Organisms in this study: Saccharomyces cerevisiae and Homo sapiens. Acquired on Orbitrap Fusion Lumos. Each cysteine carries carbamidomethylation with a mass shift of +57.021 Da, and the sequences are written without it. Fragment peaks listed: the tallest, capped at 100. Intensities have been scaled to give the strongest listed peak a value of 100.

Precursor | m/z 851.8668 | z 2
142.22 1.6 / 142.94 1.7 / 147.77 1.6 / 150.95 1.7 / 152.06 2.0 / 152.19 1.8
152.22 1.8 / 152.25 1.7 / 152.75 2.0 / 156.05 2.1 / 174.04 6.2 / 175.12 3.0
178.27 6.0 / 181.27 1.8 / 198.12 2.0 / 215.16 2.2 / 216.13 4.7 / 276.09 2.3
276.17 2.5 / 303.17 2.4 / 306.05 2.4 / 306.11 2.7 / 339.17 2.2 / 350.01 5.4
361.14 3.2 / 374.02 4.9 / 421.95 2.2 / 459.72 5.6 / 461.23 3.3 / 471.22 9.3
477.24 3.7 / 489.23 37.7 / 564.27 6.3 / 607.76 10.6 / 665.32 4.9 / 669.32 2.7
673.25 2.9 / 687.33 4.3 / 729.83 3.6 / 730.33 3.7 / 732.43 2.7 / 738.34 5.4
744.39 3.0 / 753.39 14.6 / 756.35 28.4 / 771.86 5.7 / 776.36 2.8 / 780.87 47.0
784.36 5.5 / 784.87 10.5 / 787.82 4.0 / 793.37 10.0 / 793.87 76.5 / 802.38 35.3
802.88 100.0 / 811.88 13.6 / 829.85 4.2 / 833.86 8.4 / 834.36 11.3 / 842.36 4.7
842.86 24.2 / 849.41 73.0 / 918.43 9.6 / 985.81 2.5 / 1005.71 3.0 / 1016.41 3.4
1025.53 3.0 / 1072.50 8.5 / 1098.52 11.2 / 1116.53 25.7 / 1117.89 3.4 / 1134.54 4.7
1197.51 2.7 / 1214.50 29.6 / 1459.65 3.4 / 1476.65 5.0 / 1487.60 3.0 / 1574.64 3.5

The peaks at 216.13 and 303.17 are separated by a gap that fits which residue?
The gap comes to 87.04. The residue that fits is serine (S), residue mass 87.03.

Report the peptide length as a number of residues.
The peptide is 16 residues long.

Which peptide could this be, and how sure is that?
{"KSSGEPTS(+79.97)PSTSSNTR": "99%"}

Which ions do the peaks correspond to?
{"175.12": "y1", "276.17": "y2", "477.24": "y4", "564.27": "y5", "665.32": "y6", "849.41": "y8", "1016.41": "y9", "1214.50": "y11", "607.76": "y11 2+", "1487.60": "y14", "1574.64": "y15", "787.82": "y15 2+", "216.13": "b2", "303.17": "b3", "489.23": "b5", "687.33": "b7", "918.43": "y9-H3PO4", "459.72": "y9-H3PO4 2+", "1116.53": "y11-H3PO4", "1476.65": "y15-H3PO4", "198.12": "b2-H2O", "471.22": "b5-H2O", "669.32": "b7-H2O", "756.35": "b8-H3PO4", "461.23": "a5", "802.88": "precursor-H3PO4 2+", "842.86": "precursor-H2O 2+", "361.14": "SSGE internal"}

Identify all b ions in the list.
b2, b3, b5 and b7.

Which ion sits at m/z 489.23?
That's b5 at m/z 489.23, in other words the first 5 residues (KSSGE), charge 1+.

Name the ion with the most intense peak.
m/z 802.88, ion precursor-H3PO4 2+, the whole peptide after loss of phosphoric acid.